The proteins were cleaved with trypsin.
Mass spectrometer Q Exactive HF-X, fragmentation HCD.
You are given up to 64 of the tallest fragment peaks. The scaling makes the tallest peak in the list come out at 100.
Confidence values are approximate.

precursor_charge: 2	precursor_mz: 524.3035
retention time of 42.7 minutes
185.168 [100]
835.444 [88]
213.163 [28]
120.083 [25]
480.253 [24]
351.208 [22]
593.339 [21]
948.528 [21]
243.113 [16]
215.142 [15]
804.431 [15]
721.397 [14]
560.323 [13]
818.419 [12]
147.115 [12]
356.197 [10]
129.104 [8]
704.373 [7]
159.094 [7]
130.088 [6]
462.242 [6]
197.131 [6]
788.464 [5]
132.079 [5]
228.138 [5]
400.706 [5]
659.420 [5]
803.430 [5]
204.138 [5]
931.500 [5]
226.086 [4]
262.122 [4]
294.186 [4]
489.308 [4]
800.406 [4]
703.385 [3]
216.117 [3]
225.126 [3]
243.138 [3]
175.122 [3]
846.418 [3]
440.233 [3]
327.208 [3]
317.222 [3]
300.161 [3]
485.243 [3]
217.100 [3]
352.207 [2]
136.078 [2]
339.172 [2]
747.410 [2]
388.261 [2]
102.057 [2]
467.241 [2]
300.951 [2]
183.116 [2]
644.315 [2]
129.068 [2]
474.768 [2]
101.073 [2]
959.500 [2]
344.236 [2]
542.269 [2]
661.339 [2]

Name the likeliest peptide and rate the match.
- VLNQIEGFK, probability 0.99

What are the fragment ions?
imm(Q) (101.073), imm(E) (102.057), imm(F) (120.083), y1-H2O (129.104), y1-NH3 (130.088), y1 (147.115), a2 (185.168), b2 (213.163), IE-CO internal (215.142), IE-H2O internal (225.126), LN internal (228.138), NQ internal (243.113), IE internal (243.138), y2 (294.186), IEG internal (300.161), b3 (327.208), y3 (351.208), LNQ internal (356.197), y4-H2O (462.242), y8^2 (474.768), y4 (480.253), NQIE internal (485.243), y5 (593.339), y6-H2O (703.385), y6-NH3 (704.373), y6 (721.397), y7-NH3 (818.419), y7 (835.444), y8-NH3 (931.500), y8 (948.528)
Apparently also in the isolation window: FNEGLTALGK [z=2] - y2 (204.138), b2 (262.122), y3 (317.222), y4 (388.261), y5 (489.308), y7 (659.420), y8 (788.464)